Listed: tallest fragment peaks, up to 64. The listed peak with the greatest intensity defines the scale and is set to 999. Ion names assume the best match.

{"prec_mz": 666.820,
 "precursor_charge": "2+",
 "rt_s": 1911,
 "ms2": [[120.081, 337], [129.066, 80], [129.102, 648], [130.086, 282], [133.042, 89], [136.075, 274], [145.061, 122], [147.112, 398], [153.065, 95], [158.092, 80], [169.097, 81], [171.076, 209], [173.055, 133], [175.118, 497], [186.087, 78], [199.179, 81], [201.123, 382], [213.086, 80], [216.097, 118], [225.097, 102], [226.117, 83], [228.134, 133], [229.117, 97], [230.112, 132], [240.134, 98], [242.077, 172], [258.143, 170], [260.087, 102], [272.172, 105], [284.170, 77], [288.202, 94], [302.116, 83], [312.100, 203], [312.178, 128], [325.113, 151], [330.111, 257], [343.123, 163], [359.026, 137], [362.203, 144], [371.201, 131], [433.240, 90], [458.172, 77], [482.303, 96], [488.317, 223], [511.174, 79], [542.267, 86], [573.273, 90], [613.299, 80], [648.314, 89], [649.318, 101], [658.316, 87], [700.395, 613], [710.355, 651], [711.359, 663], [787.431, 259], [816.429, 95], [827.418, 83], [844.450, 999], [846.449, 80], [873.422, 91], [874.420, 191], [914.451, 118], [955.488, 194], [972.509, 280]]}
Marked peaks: 175.118 -> y1; 288.202 -> y2; 488.317 -> y4; 700.395 -> y6; 787.431 -> y7; 844.450 -> y8; 972.509 -> y9; 173.055 -> b2; 260.087 -> b3; 158.092 -> y1-NH3; 827.418 -> y8-NH3; 955.488 -> y9-NH3; 242.077 -> b3-H2O; 343.123 -> b4-H2O; 145.061 -> a2
Top candidate: N(deam)GSTQGSPDTVLR
Probability correct: 98%
Alternative assignments: none in contention
Mods: deamidation on N1 | Calculated mass: 1331.6317 Da | Intensity explained: 33% | Bond coverage: 9 of 12 | Observed mass: 1331.625 Da | Order not shown by the fragments: N1-G2, P8-D9, T10-V11

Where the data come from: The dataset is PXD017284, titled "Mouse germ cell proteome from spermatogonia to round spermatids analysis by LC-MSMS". Derived from Mus musculus. Experimental condition: material: male germ cells; time: round spermatids; fraction: fraction 1. The proteins had been digested by trypsin. Run on Q Exactive HF, fragmented with HCD.